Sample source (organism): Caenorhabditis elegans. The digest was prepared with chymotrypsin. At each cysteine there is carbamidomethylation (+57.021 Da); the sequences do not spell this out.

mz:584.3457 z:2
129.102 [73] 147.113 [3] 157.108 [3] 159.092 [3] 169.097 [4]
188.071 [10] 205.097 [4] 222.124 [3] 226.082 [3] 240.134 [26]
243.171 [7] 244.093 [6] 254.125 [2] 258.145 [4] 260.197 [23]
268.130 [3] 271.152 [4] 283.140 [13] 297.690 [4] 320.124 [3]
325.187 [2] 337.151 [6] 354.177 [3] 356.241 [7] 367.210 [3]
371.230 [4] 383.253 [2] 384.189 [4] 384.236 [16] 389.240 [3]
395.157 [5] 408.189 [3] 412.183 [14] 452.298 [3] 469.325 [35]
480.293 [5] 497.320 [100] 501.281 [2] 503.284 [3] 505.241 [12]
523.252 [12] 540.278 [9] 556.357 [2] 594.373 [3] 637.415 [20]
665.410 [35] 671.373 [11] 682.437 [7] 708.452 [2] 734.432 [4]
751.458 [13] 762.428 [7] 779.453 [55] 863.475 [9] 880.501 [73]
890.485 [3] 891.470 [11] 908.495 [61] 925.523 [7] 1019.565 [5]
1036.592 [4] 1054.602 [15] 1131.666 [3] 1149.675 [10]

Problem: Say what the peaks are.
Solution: [(497.320, "b4"), (880.501, "a8"), (908.495, "b8"), (779.453, "b7"), (665.410, "b6"), (469.325, "a4"), (240.134, "int. EK-H2O"), (260.197, "y2"), (637.415, "a6"), (384.236, "b3"), (412.183, "int. PANE"), (751.458, "a7"), (283.140, "int. PAN"), (671.373, "y6"), (891.470, "b8-NH3"), (540.278, "int. PANEK"), (243.171, "y2-NH3"), (356.241, "a3"), (762.428, "b7-NH3"), (244.093, "int. NE"), (480.293, "b4-NH3"), (1019.565, "b9-NH3"), (371.230, "y3-H2O"), (297.690, "b5^2+"), (169.097, "int. PA"), (271.152, "b2"), (1036.592, "b9"), (258.145, "int. EK"), (367.210, "b3-NH3"), (890.485, "b8-H2O"), (594.373, "b5"), (226.082, "int. NE-H2O"), (389.240, "y3"), (503.284, "y4"), (254.125, "b2-NH3")]

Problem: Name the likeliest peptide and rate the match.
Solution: RNLLPANEKL
Estimated confidence: almost certain
Other contenders: none